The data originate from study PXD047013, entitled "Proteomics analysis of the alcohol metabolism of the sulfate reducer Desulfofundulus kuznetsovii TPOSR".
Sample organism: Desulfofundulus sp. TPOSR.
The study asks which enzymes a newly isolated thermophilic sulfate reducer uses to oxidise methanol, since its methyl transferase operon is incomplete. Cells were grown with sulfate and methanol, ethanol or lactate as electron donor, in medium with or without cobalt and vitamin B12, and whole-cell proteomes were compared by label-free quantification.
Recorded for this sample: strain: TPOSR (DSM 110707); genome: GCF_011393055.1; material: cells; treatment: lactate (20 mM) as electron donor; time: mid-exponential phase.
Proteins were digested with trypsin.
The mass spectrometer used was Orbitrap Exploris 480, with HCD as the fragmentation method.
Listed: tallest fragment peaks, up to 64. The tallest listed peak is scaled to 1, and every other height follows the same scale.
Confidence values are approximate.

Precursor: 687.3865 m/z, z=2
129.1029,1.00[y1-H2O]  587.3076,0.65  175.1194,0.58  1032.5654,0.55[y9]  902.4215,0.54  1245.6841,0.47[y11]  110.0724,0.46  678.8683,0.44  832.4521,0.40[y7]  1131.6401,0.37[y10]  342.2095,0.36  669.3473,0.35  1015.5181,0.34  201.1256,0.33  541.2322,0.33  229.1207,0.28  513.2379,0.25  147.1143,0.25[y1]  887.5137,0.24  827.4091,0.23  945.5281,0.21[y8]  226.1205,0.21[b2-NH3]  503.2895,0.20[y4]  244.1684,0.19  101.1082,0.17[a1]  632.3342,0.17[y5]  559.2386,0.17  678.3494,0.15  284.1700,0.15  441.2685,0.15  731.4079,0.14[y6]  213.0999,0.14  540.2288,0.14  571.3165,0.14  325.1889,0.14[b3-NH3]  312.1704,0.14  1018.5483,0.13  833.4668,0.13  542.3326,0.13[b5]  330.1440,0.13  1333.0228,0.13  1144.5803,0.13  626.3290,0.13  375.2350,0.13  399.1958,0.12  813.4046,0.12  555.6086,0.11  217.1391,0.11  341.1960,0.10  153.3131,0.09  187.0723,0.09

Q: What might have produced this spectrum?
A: KNVSITVEQLDK (very strong)

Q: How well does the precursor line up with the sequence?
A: The error is +1.6 ppm relative to the theoretical m/z of 687.3854.

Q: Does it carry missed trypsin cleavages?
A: The count is 1, after K1.

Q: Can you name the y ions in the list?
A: y1, y4, y5, y6, y7, y8, y9, y10 and y11.